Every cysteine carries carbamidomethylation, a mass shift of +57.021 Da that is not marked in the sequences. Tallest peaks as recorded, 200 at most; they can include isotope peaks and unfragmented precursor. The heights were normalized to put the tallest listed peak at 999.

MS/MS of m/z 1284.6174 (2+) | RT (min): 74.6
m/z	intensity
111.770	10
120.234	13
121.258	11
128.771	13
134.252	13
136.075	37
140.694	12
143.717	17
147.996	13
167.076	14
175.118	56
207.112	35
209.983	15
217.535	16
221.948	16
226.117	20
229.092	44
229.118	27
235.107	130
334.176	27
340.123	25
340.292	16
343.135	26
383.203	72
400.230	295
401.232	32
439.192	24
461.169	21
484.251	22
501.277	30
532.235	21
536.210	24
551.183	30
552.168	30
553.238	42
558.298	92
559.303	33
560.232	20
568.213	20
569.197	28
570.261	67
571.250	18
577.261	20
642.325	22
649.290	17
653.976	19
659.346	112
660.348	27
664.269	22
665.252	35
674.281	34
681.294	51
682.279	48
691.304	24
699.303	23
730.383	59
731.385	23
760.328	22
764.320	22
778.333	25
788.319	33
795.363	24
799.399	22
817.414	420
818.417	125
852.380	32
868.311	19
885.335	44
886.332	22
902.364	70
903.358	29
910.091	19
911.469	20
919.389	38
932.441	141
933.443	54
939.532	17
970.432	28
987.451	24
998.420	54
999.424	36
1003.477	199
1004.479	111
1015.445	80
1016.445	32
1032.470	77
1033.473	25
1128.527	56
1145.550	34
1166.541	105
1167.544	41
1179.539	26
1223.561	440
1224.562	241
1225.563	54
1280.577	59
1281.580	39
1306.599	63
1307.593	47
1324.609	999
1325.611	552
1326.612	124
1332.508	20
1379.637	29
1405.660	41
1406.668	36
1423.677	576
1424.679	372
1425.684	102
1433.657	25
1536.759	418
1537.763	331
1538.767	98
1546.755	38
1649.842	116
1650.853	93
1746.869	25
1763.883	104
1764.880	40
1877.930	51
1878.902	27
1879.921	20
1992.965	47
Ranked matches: {"YAVENNNNLLVTGYADSATGTPQR": 0.99}
Mods: none
Chemical formula: C109H170N32O40
Backbone bonds with an ion: 20 of 23
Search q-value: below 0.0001
Protein match: Cell envelope biogenesis protein OmpA (CUB97_07090, A0A2M8MBD6)
Location: 306-329
Protein's organism: Prevotella intermedia
Neutral mass: 2567.220 Da
Residues the ladder does not order: Y1-A2, E4-N5, P22-Q23
Fragment ions:
ion	m/z
imm(Y)	136.075
y1	175.118
a2	207.112
int PQ	226.117
int NN	229.092
int VE	229.118
b2	235.107
b3	334.176
int NNN	343.135
y3-NH3	383.203
y3	400.230
y3 isotope	401.232
y4-NH3	484.251
y4	501.277
y5	558.298
y5 isotope	559.303
b5-NH3	560.232
b5	577.261
y6-NH3	642.325
y6	659.346
y6 isotope	660.348
b6-NH3	674.281
b6	691.304
y7	730.383
y7 isotope	731.385
b7-NH3	788.319
y8-H2O	799.399
y8	817.414
y8 isotope	818.417
b8-NH3	902.364
b8	919.389
y9	932.441
y9 isotope	933.443
y10	1003.477
a9	1004.479
b9-NH3	1015.445
b9-NH3 isotope	1016.445
b9	1032.470
b9 isotope	1033.473
b10-NH3	1128.527
b10	1145.550
y11	1166.541
y11 isotope	1167.544
y12	1223.561
y12 isotope	1224.562
y12 2nd isotope	1225.563
y13-H2O	1306.599
y13-H2O isotope	1307.593
y13	1324.609
y13 isotope	1325.611
y13 2nd isotope	1326.612
y14-H2O	1405.660
y14-H2O isotope	1406.668
y14	1423.677
y14 isotope	1424.679
y14 2nd isotope	1425.684
y15	1536.759
y15 isotope	1537.763
y15 2nd isotope	1538.767
y16	1649.842
y16 isotope	1650.853
y17-NH3	1746.869
y17	1763.883
y17 isotope	1764.880
y18	1877.930

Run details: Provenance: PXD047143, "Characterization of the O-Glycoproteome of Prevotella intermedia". Sample from Prevotella intermedia ATCC 25611 = DSM 20706. Experimental condition: strain: ATCC 25611. Proteins were proteolysed with trypsin. The peptides were measured on Orbitrap Fusion Lumos.